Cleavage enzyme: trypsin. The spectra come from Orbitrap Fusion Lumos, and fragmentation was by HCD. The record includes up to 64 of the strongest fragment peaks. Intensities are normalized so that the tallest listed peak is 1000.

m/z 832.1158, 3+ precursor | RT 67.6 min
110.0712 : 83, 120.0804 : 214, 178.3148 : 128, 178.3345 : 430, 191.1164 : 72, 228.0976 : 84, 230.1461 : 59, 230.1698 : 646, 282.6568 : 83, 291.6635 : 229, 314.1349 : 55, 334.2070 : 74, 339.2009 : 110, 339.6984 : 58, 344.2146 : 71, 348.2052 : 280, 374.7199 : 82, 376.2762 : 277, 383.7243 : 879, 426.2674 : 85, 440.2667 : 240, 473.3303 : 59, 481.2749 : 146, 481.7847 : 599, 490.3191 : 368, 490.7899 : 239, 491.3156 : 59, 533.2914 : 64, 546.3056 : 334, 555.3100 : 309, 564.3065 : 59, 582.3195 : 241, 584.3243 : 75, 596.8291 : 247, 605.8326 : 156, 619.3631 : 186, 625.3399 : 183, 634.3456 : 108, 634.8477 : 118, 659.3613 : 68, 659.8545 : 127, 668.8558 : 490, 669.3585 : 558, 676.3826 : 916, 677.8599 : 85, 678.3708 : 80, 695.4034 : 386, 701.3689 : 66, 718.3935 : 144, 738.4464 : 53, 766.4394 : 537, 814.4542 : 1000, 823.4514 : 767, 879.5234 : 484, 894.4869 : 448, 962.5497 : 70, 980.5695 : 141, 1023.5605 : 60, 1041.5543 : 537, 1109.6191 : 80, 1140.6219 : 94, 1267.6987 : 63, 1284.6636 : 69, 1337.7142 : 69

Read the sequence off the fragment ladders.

The precursor ion at m/z 832.1158 carries charge 3+, so its neutral mass is 2493.326 Da.

The y series is read from the C-terminus and starts from water plus a proton (19.018):
y1 376.2762: +357.2584 = K(+229.16)
y2 490.3191: +114.0429 = N
y3 619.3631: +129.0440 = E
y4 676.3826: +57.0195 = G
y5 823.4514: +147.0688 = F
y6 894.4869: +71.0355 = A
y7 1041.5543: +147.0674 = F
y8 1140.6219: +99.0676 = V
Gap between the last y ion and the whole peptide (MH+): 1353.71 = residues left unassigned

b ions: N-terminus first, starting mass one proton (1.007):
b1 344.2146: +343.2073 = N with the terminal +229.16
b2 481.2749: +137.0603 = H
b3 582.3195: +101.0446 = T
b4 695.4034: +113.0839 = L/I
b5 766.4394: +71.0360 = A
b6 879.5234: +113.0840 = L/I
b7 980.5695: +101.0461 = T
b8 1109.6191: +129.0496 = E

Between the cleavages of b 1109.6191 and y 1140.6219, by the precursor mass: 245.10 = a gap that could be M + N

So far the sequence reads (+229.16)-NHTLALTE[245.10]VFAFGENK(+229.16), with masses in place of the unread parts. L stands for leucine or isoleucine, which have the same mass.

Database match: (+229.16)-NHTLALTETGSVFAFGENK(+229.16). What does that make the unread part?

Gap 245.10 -> TGS (245.101)
The peptide's calculated mass is 2493.327 Da.

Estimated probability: 99%
Peak identities: 376.2762 is y1 | 490.3191 is y2 | 619.3631 is y3 | 676.3826 is y4 | 823.4514 is y5 | 894.4869 is y6 | 1041.5543 is y7 | 1140.6219 is y8 | 344.2146 is b1 | 481.2749 is b2 | 582.3195 is b3 | 291.6635 is b3²⁺ | 695.4034 is b4 | 348.2052 is b4²⁺ | 766.4394 is b5 | 383.7243 is b5²⁺ | 879.5234 is b6 | 440.2667 is b6²⁺ | 980.5695 is b7 | 490.7899 is b7²⁺ | 1109.6191 is b8 | 555.3100 is b8²⁺ | 605.8326 is b9²⁺ | 634.3456 is b10²⁺ | 677.8599 is b11²⁺ | 659.3613 is y4-NH3 | 564.3065 is b3-H2O | 282.6568 is b3-H2O²⁺ | 678.3708 is b4-NH3 | 339.2009 is b4-H2O²⁺ | 374.7199 is b5-H2O²⁺ | 481.7847 is b7-H2O²⁺ | 546.3056 is b8-H2O²⁺ | 596.8291 is b9-H2O²⁺ | 625.3399 is b10-H2O²⁺ | 668.8558 is b11-H2O²⁺ | 718.3935 is b12-H2O²⁺ | 738.4464 is a5 | 110.0712 is immonium H | 120.0804 is immonium F | 230.1698 is intact tag | 634.8477 is b10²⁺ 13C | 669.3585 is b11-H2O²⁺ 13C